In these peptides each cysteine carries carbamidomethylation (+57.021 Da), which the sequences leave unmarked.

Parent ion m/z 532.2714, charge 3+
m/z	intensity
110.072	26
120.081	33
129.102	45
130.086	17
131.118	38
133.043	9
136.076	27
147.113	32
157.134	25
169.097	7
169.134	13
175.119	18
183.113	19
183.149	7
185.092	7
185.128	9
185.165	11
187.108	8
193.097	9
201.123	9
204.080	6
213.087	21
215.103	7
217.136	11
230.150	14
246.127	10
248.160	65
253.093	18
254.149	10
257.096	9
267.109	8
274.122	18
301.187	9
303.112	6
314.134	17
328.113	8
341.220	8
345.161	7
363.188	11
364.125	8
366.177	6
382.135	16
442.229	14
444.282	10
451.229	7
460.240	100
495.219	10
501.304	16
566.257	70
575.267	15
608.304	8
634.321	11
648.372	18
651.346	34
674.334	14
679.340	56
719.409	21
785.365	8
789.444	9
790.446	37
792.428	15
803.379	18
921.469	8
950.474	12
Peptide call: ALEHDIIEVDPDTK
Match probability: 99%
Elemental formula: C69H111N17O26
Precursor error: +2.4 ppm
Backbone bonds with an ion: 11 of 13
Peptide ends: one end was not made by the enzyme
Fragment ions: 110.072 is immonium H, 129.102 is y1-H2O, 130.086 is y1-NH3, 147.113 is y1, 157.134 is a2, 185.092 is DP-CO internal, 185.128 is b2, 187.108 is VD-CO internal, 213.087 is DP internal, 215.103 is VD internal, 230.150 is y2-H2O, 248.160 is y2, 253.093 is HD internal, 267.109 is EH internal, 314.134 is PDT internal, 328.113 is DPD internal, 363.188 is y3, 364.125 is EHD-H2O internal, 366.177 is HDI internal, 382.135 is EHD internal, 442.229 is y4-H2O, 451.229 is b4, 460.240 is y4, 495.219 is LEHD internal, 566.257 is b5, 575.267 is y5, 651.346 is a6, 674.334 is y6, 679.340 is b6, 785.365 is y7-H2O, 792.428 is b7, 803.379 is y7, 921.469 is b8

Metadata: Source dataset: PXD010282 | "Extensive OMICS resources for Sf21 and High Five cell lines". Organisms in this study: Spodoptera frugiperda and Trichoplusia ni. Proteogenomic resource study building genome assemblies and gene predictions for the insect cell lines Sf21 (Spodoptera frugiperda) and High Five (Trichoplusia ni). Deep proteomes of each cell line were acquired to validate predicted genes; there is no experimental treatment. Recorded for this sample: strain: Sf21; material: cells; extract: tryptic peptides, high pH reversed-phase prefractionated; method: MaxQuant Andromeda peak list, HCD FTMS. The protein sample was treated with trypsin for digestion. The peak lists were processed by MaxQuant, which moves fragments of known charge to their 1+ m/z.